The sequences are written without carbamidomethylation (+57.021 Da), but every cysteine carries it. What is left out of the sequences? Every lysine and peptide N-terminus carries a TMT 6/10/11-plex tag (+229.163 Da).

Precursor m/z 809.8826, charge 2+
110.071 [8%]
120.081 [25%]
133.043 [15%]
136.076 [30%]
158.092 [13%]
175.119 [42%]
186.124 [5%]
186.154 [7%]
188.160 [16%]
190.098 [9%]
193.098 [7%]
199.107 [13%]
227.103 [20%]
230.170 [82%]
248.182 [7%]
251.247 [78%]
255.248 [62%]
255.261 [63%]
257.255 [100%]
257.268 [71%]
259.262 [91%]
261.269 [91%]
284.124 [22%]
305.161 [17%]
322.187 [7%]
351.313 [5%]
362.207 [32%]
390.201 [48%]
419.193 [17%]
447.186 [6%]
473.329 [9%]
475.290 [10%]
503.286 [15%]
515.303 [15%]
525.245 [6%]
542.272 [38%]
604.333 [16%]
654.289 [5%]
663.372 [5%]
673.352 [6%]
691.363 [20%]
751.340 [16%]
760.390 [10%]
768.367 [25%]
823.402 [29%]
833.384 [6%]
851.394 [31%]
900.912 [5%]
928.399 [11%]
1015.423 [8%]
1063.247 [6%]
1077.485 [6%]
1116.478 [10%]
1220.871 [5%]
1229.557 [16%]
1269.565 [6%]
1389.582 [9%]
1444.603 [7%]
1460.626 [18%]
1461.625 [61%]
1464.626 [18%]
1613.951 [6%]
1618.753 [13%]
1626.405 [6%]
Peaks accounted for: imm F 120.081 | imm C(cam) 133.043 | imm Y 136.076 | y1-NH3 158.092 | y1 175.119 | cleaved tag 230.170 | internal-PEG 284.124 | y2-NH3 305.161 | y2 322.187 | a1 362.207 | b1 390.201 | internal-PEGY 447.186 | a2 475.290 | b2 503.286 | y4-NH3 525.245 | y4 542.272 | b3 604.333 | y5-NH3 654.289 | a4 663.372 | b4-H2O 673.352 | b4 691.363 | y6-NH3 751.340 | y6 768.367 | a5 823.402 | b5-H2O 833.384 | b5 851.394 | y7 928.399 | y8 1015.423 | b7 1077.485 | y9 1116.478 | y10 1229.557 | precursor 1618.753
Ranked matches:
#1 CLTSCPEGYFR (prob. 99%)
Chemical formula: C67[13C]4H108N17[15N]O21S2 | Calculated monoisotopic mass: 1617.7482 Da | Matched intensity: 43%

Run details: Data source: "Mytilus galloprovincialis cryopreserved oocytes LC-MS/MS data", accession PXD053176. Source species: Mytilus galloprovincialis. Sample details: material: oocytes; multiplexed conditions: seawater control, DMSO 1.5 M, ethylene glycol 1.5 M, each cryoprotectant with flash freezing or monitored slow freezing; fraction: 4. The protease used was trypsin. For these measurements the instrument was LTQ Orbitrap Elite.